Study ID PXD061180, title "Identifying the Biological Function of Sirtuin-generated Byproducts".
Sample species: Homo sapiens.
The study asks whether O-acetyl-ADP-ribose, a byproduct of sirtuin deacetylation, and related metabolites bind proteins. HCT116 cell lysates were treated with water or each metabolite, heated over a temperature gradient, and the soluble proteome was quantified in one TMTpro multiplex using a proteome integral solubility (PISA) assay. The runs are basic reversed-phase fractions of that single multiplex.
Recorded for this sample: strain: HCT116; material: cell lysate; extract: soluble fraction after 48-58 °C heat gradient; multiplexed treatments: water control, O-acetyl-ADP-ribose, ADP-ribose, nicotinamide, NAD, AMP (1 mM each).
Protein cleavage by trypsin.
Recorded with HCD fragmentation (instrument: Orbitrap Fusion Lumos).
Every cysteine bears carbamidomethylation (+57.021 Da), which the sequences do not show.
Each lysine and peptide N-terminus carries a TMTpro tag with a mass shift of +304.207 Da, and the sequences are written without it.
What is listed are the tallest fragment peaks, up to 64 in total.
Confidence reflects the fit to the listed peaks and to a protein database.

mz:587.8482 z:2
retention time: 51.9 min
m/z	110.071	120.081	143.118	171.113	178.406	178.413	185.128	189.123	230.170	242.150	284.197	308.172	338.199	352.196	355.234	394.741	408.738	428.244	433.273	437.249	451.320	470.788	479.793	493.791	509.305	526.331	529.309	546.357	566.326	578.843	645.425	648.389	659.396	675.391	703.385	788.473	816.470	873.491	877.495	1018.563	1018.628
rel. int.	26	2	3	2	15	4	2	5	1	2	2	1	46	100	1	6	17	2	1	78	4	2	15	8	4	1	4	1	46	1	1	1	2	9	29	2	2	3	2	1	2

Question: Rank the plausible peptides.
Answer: GFGHIGIAV
Estimated confidence: high, 99%

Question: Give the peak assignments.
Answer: 189.123 is y2, 509.305 is b2, 566.326 is b3, 703.385 is b4, 352.196 is b4++, 816.470 is b5, 408.738 is b5++, 873.491 is b6, 437.249 is b6++, 493.791 is b7++, 529.309 is b8++, 171.113 is y2-H2O, 284.197 is y3-H2O, 428.244 is b6-H2O++, 675.391 is a4, 788.473 is a5, 578.843 is p-H2O++, 185.128 is internal IA, 242.150 is internal GIA, 308.172 is internal GHI, 355.234 is internal IGIA, 110.071 is H immonium, 120.081 is F immonium

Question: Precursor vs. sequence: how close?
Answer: The theoretical value, m/z 587.8488, yields a relative error of -1.1 ppm.

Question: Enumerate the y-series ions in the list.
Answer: y2.

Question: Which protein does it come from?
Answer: Lactoylglutathione lyase (GLO1, Q04760), residues 124 to 132.